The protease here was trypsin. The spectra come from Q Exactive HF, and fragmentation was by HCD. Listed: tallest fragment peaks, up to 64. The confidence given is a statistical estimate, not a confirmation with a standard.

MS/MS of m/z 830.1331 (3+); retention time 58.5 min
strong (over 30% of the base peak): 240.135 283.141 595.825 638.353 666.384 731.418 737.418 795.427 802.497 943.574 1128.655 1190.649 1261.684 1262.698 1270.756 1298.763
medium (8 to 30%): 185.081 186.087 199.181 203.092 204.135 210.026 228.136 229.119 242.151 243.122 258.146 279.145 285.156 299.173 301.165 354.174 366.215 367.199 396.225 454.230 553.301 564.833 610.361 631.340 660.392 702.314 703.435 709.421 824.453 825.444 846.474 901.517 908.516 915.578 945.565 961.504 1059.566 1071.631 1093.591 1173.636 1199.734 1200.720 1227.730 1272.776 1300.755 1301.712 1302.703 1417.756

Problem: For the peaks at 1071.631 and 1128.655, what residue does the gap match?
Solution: Observed difference: 57.024. Matching residue: glycine (G). Residue mass: 57.021.

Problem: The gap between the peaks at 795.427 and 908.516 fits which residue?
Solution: The peaks are 113.089 apart, matching leucine or isoleucine (L/I) with residue mass 113.084.

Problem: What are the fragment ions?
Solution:
int(QG): 186.087
y2: 204.135
int(VQ): 228.136
int(LQ): 242.151
int(PGQ): 283.141
int(QGV): 285.156
b3: 299.173
b6++: 366.215
y3: 367.199
int(PGQL): 396.225
y4: 454.230
y5: 553.301
b10++: 564.833
y11++: 595.825
y12++: 631.340
int(PGQLEL): 638.353
y6: 666.384
b6: 731.418
y7: 795.427
y8: 908.516
a8: 915.578
b8: 943.574
b9: 1071.631
y10: 1093.591
b10: 1128.655
y11: 1190.649
a11: 1199.734
b11: 1227.730
y12: 1261.684
y12 M+1: 1262.698
b12: 1298.763

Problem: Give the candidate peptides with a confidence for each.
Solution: AVQRYLVLQGVAPGQLELVSYGK
Estimated probability: 99%

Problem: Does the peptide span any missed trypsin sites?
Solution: No cut occurred after R4, so the count is 1.

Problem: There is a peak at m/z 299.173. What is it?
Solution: The peak at m/z 299.173 comes from b3, that is, the first 3 residues (AVQ), charge 1+.

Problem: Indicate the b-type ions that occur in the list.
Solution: b3, b6, b8, b9, b10, b11 and b12.

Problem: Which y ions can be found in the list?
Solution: y2, y3, y4, y5, y6, y7, y8, y10, y11 and y12.